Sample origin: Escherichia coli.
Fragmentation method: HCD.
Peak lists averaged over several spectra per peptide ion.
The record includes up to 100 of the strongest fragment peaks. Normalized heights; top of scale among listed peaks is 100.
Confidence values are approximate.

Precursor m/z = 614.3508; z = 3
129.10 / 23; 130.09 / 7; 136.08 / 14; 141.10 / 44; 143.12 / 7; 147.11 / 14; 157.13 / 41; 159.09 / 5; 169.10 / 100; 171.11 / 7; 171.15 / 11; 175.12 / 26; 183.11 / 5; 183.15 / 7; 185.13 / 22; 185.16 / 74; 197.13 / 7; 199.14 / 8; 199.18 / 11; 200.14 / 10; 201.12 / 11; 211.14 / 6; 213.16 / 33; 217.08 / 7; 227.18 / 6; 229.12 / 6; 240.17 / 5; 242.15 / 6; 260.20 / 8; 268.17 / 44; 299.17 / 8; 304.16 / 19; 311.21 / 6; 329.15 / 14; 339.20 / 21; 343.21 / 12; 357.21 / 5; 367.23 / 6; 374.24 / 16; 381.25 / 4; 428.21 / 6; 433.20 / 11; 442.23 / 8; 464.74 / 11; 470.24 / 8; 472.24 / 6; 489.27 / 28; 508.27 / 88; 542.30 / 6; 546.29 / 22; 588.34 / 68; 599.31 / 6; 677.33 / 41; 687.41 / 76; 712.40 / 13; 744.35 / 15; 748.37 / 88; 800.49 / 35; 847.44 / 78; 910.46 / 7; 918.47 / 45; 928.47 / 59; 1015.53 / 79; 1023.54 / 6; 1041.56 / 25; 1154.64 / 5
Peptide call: ALNDKGITDILVVDNLK
Confidence: very high, 99%
Formula: C81H141N21O27
Calculated monoisotopic mass: 1840.0306 Da
Bond coverage: 13 of 16
From protein: ADP-L-glycero-D-manno-heptose-6-epimerase (hldD, P67910)
Protein positions: 18-34
Taxon: Escherichia coli
Peaks accounted for: 129.10 = y1-H2O, 130.09 = y1-NH3, 147.11 = y1, 157.13 = a2, 185.13 = b2, 260.20 = y2, 299.17 = b3, 329.15 = int. VDN, 357.21 = y3-NH3, 374.24 = y3, 428.21 = int. VVDN, 442.23 = int. VDNL, 464.74 = b9++, 472.24 = y4-NH3, 489.27 = y4, 542.30 = b5, 588.34 = y5, 599.31 = b6, 687.41 = y6, 712.40 = b7, 800.49 = y7, 910.46 = b9-H2O, 928.47 = b9, 1023.54 = b10-H2O, 1041.56 = b10, 1154.64 = b11